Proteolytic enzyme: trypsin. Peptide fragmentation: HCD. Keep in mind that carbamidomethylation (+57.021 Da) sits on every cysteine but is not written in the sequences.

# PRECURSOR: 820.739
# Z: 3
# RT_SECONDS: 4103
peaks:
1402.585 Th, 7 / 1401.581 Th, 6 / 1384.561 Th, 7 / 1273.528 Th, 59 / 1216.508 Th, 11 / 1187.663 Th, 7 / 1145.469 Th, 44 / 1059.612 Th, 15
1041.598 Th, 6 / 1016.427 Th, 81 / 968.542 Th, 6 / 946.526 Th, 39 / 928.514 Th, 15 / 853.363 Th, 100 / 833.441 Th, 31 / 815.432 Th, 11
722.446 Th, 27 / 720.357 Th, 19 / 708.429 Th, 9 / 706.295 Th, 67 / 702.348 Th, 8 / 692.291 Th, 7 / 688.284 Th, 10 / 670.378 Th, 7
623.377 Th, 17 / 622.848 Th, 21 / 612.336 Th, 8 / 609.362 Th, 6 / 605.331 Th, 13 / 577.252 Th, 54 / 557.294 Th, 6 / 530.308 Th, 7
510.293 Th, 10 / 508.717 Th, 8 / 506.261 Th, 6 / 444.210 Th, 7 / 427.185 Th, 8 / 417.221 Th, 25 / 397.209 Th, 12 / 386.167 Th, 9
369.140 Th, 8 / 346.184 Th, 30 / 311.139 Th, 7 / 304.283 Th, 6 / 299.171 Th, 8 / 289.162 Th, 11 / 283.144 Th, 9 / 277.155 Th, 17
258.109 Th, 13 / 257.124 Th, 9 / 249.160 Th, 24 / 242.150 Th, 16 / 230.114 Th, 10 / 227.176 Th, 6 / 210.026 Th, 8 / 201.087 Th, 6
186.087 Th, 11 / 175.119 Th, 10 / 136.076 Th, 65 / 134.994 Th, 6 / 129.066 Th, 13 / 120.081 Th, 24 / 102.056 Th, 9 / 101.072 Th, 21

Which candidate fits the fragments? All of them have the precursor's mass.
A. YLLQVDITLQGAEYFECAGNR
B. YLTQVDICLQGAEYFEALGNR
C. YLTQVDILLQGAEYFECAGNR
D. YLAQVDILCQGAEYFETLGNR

Answer: C

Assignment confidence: confident
Peaks accounted for: 175.119 is y1+, 289.162 is y2+, 346.184 is y3+, 417.221 is y4+, 577.252 is y5+, 706.295 is y6+, 853.363 is y7+, 427.185 is y7++, 1016.427 is y8+, 508.717 is y8++, 1145.469 is y9+, 1216.508 is y10+, 1273.528 is y11+, 1401.581 is y12+, 277.155 is b2+, 506.261 is b4+, 605.331 is b5+, 720.357 is b6+, 833.441 is b7+, 946.526 is b8+, 1059.612 is b9+, 1187.663 is b10+, 688.284 is y6-H2O+, 1384.561 is y12-NH3+, 692.291 is y12-H2O++, 702.348 is b6-H2O+, 815.432 is b7-H2O+, 928.514 is b8-H2O+, 1041.598 is b9-H2O+, 249.160 is a2+, 129.066 is internal GA, 186.087 is internal QG, 201.087 is internal AE, 227.176 is internal IL, 230.114 is internal TQ, 242.150 is internal LQ, 257.124 is internal QGA, 258.109 is internal GAE, 283.144 is internal YF-CO, 299.171 is internal LQG, 311.139 is internal YF, 386.167 is internal QGAE, 444.210 is internal TQVD, 101.072 is Q immonium, 102.056 is E immonium, 120.081 is F immonium, 136.076 is Y immonium, 1402.585 is y12+ M+1